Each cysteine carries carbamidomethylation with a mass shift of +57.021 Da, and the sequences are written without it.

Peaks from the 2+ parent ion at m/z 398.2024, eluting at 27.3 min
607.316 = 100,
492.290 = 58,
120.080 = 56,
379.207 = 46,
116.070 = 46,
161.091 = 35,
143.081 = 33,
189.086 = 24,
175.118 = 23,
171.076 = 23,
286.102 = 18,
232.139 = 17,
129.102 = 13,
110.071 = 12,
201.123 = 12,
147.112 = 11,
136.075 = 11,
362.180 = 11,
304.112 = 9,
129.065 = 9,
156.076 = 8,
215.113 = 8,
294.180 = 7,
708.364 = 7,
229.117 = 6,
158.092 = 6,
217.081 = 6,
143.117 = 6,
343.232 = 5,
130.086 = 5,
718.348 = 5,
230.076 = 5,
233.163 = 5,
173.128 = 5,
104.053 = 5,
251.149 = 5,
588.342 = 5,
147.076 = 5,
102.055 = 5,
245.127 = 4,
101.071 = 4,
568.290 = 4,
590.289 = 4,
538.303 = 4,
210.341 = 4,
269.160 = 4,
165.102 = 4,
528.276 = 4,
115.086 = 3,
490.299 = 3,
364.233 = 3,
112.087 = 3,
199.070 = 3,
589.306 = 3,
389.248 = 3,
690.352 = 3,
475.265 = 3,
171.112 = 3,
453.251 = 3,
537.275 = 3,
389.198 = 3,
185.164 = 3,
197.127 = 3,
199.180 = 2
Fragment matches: 175.118 is y1, 232.139 is y2, 379.207 is y3, 492.290 is y4, 607.316 is y5, 708.364 is y6, 189.086 is b2, 304.112 is b3, 158.092 is y1-NH3, 215.113 is y2-NH3, 362.180 is y3-NH3, 475.265 is y4-NH3, 589.306 is y5-H2O, 590.289 is y5-NH3, 690.352 is y6-H2O, 171.076 is b2-H2O, 286.102 is b3-H2O, 161.091 is a2, 389.198 is parent-H2O^2, 199.070 is int. TD-H2O, 201.123 is int. DL-CO, 217.081 is int. TD, 229.117 is int. DL, 112.087 is imm R-NH3, 120.080 is imm F
Assignment: STDLFGR 99%
Mods: none; Formula: C34H54N10O12; Error: -2.5 ppm; Matched intensity: 64%; Bond coverage: 6 of 6; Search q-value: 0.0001; Precursor neutral mass: 794.390 Da; Cleavage: one end was not made by the enzyme

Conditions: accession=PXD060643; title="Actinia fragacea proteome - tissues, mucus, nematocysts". The sample comes from Actinia fragacea. Sample details: extract: SDT buffer protein extract, trypsin digest. Cleavage enzyme: trypsin. Acquisition: HCD on Q Exactive HF.